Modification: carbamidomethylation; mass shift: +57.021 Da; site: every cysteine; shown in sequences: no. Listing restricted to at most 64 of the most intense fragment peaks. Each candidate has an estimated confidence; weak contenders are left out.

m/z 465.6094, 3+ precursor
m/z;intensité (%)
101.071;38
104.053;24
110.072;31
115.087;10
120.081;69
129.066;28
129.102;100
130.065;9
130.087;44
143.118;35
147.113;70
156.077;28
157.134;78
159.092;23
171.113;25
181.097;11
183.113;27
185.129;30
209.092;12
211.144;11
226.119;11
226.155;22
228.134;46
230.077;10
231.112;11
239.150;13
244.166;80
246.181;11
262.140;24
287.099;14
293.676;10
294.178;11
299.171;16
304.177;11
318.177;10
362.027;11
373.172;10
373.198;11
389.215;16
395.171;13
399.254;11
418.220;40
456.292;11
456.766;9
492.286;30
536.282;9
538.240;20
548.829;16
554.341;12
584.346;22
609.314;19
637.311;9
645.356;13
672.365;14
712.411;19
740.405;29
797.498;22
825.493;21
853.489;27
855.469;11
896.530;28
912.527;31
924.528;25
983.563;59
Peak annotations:
- y1, 147.113
- y2, 244.166
- y8, 797.498
- y8++, 399.254
- y9, 912.527
- y9++, 456.766
- y10, 983.563
- y10++, 492.286
- y11++, 548.829
- y12++, 584.346
- b2, 129.066
- b3, 228.134
- b4, 299.171
- b10, 924.528
- y1-H2O, 129.102
- y1-NH3, 130.087
- y2-H2O, 226.155
- a2, 101.071
- a10, 896.530
Possible identities:
1. GAVAIADAVRGGLPK, very strong, 99%
Calculated mass: 1393.8041 Da | Precursor mass error: +1.6 ppm | Share of listed intensity explained: 44% | Species: Mus musculus | Residues the ladder does not order: G1-A2, A8-R10, G11-L13

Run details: The sample analysed here came from Mus musculus. Conditions of this sample: fraction: SAX fraction pH 11. Peptides were generated by digestion with trypsin. The data were collected using HCD fragmentation.